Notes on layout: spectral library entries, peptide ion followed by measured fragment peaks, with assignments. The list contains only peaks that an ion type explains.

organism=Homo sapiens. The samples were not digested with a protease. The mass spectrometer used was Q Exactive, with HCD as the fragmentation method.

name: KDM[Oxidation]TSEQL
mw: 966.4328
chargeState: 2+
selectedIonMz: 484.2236
peaks:
- [74.061, 10.77, "imm(T)"]
- [84.045, 37.96, "imm(E-18)"]
- [84.081, 32.56, "imm(K-17)"]
- [86.097, 100.00, "imm(L/I)"]
- [101.071, 27.33, "imm(Q)"]
- [102.055, 25.92, "imm(E)"]
- [132.102, 77.63, "y1"]
- [227.102, 4.62, "b2-17"]
- [242.150, 13.10, "y2-18"]
- [243.134, 32.26, "y2-17"]
- [244.133, 6.42, "b2"]
- [260.159, 6.18, "y2"]
- [345.640, 5.60, "b6-18^2+"]
- [474.203, 4.75, "b4-18"]
- [492.214, 9.64, "b4"]
- [561.229, 9.11, "b5-18"]
- [579.242, 10.76, "b5"]
- [644.289, 5.20, "b6-64"]
- [690.279, 8.79, "b6-18"]
- [708.286, 28.59, "b6"]
- [772.343, 5.88, "b7-64"]
- [818.333, 5.39, "b7-18"]
- [836.349, 17.35, "b7"]
P(correct): 0.99

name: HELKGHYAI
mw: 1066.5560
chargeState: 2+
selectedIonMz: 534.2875
peaks:
- [84.045, 13.67, "imm(E-18)"]
- [84.081, 28.69, "imm(K-17)"]
- [86.097, 64.34, "imm(L/I)"]
- [102.055, 13.24, "imm(E)"]
- [110.072, 100.00, "imm(H)"]
- [132.102, 25.74, "y1"]
- [136.076, 26.78, "imm(Y)"]
- [186.124, 4.18, "int(KG)"]
- [203.139, 9.49, "y2"]
- [207.113, 6.54, "int(YA-28)"]
- [215.139, 9.06, "int(EL-28)"]
- [235.108, 16.66, "int(YA)"]
- [239.114, 18.84, "a2"]
- [243.134, 7.39, "int(EL)"]
- [249.097, 13.76, "b2-18"]
- [267.109, 53.70, "b2"]
- [351.687, 8.86, "b6^2+"]
- [362.183, 8.56, "b3-18"]
- [380.195, 5.69, "b3"]
- [424.215, 7.38, "b7-18^2+"]
- [433.220, 58.08, "b7^2+"]
- [459.733, 10.74, "b8-18^2+"]
- [468.737, 81.62, "b8^2+"]
- [503.262, 5.66, "y4"]
- [525.276, 34.81, "parent-18^2+"]
- [560.281, 5.53, "y5"]
- [565.308, 5.67, "b5"]
- [688.381, 8.96, "y6"]
- [702.369, 13.09, "b6"]
- [801.462, 24.07, "y7"]
- [865.428, 4.53, "b7"]
- [912.492, 5.16, "y8-18"]
- [930.506, 15.72, "y8"]
P(correct): 0.99

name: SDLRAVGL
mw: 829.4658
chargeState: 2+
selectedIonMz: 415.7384
peaks:
- [60.045, 6.73, "a1"]
- [72.081, 29.78, "imm(V)"]
- [86.097, 100.00, "imm(L/I)"]
- [112.087, 2.71, "imm(R-17)"]
- [132.102, 29.01, "y1"]
- [171.113, 4.23, "y2-18"]
- [175.071, 5.82, "a2"]
- [189.123, 24.03, "y2"]
- [203.066, 6.19, "b2"]
- [228.135, 7.96, "int(AVG)"]
- [272.149, 3.52, "b5^2+"]
- [440.298, 4.04, "int(LRAV)"]
- [543.289, 5.18, "b5"]
- [614.360, 5.79, "a6"]
- [628.413, 10.60, "y6"]
- [642.355, 11.09, "b6"]
- [699.377, 9.38, "b7"]
P(correct): 0.90

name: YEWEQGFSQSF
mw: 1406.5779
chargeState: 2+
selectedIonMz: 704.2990
peaks:
- [101.071, 16.08, "imm(Q)"]
- [102.055, 8.93, "imm(E)"]
- [120.081, 100.00, "imm(F)"]
- [136.076, 42.24, "imm(Y)"]
- [159.092, 49.70, "imm(W)"]
- [166.086, 88.12, "y1"]
- [235.107, 13.90, "y2-18"]
- [253.118, 81.27, "y2"]
- [265.119, 34.13, "a2"]
- [292.128, 6.21, "int(GFS)"]
- [293.113, 45.93, "b2"]
- [303.129, 14.38, "int(SQS)"]
- [333.157, 9.38, "int(QGF)"]
- [363.167, 15.38, "y3-18"]
- [364.147, 6.25, "y3-17"]
- [381.178, 6.60, "y3"]
- [420.188, 6.09, "int(QGFS)"]
- [444.189, 19.43, "int(WEQ)"]
- [450.200, 10.10, "y4-18"]
- [451.183, 11.66, "y4-17"]
- [468.208, 10.18, "y4"]
- [479.192, 19.41, "b3"]
- [608.235, 22.46, "b4"]
- [654.281, 4.99, "y6-18"]
- [736.291, 11.51, "b5"]
- [782.345, 5.91, "y7-18"]
- [793.313, 15.02, "b6"]
- [800.350, 7.31, "y7"]
- [912.376, 5.29, "y8-17"]
- [922.367, 5.04, "b7-18"]
- [940.373, 9.43, "b7"]
- [1009.412, 4.89, "b8-18"]
P(correct): 0.99

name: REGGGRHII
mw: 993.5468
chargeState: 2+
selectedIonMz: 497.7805
peaks:
- [84.045, 7.48, "imm(E-18)"]
- [86.097, 29.58, "imm(L/I)"]
- [102.055, 10.35, "imm(E)"]
- [110.072, 100.00, "imm(H)"]
- [112.087, 4.59, "imm(R-17)"]
- [132.102, 4.64, "y1"]
- [269.124, 1.92, "b2-17"]
- [286.151, 6.13, "b2"]
- [307.162, 4.05, "b6^2+"]
- [367.177, 15.82, "b7-17^2+"]
- [375.691, 5.95, "b7^2+"]
- [382.246, 7.12, "y3"]
- [423.721, 7.54, "b8-17^2+"]
- [432.232, 9.10, "b8^2+"]
- [489.269, 71.12, "parent-17^2+"]
- [596.297, 2.31, "b6-17"]
- [613.317, 5.14, "b6"]
- [709.407, 6.31, "y7"]
- [733.351, 6.94, "b7-17"]
- [838.459, 8.68, "y8"]
P(correct): 0.95

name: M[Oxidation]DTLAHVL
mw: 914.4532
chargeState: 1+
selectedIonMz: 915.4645
peaks:
- [72.082, 17.04, "imm(V)"]
- [86.097, 34.38, "imm(L/I)"]
- [110.072, 20.22, "imm(H)"]
- [132.102, 7.47, "y1"]
- [231.170, 7.14, "y2"]
- [263.068, 5.01, "b2"]
- [286.177, 3.05, "int(TLA)"]
- [308.172, 11.86, "int(AHV)"]
- [364.117, 6.97, "b3"]
- [368.229, 93.33, "y3"]
- [421.257, 2.49, "y4-18"]
- [423.234, 3.27, "int(TLAH)"]
- [439.266, 25.43, "y4"]
- [459.189, 3.14, "b4-18"]
- [477.202, 5.77, "b4"]
- [530.225, 2.27, "b5-18"]
- [548.239, 20.01, "b5"]
- [621.299, 37.71, "b6-64"]
- [653.398, 17.95, "y6"]
- [657.304, 26.61, "a6"]
- [685.296, 94.70, "b6"]
- [720.368, 58.51, "b7-64"]
- [756.367, 26.21, "a7"]
- [766.358, 5.29, "b7-18"]
- [784.366, 84.11, "b7"]
- [851.462, 100.00, "parent-64"]
P(correct): 0.99